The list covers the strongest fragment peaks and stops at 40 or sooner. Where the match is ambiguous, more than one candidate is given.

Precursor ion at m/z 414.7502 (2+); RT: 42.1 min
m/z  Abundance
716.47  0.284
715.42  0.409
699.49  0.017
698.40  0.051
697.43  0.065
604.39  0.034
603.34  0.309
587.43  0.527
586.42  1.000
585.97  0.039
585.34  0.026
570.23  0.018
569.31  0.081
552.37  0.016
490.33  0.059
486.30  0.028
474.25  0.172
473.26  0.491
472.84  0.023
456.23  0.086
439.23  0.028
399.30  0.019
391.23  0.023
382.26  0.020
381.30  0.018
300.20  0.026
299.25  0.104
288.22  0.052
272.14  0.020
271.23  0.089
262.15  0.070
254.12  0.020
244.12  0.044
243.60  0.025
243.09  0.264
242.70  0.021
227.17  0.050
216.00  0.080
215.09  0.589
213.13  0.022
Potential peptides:
1) LEIGQIR	80%
2) NQITKPK	15%
Marked peaks, assuming the first:
  288.22 y2
  473.26 y4
  586.42 y5
  715.42 y6
  243.09 b2
  271.23 y2-17
  456.23 y4-17
  569.31 y5-17
  697.43 y6-18
  215.09 a2
  474.25 y4+i
  570.23 y5-17+i

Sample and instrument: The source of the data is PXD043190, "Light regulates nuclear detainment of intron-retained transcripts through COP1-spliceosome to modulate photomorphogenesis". The sample was sourced from Arabidopsis thaliana. Recorded for this sample: genotype: DCS6 overexpression (YFP tag); treatment: immunoprecipitation bait DCS6 (YFP tag). Protease: trypsin. Fragment spectra were generated by HCD and measured on Orbitrap Fusion. MS2 resolution: low (0.5 m/z tolerance).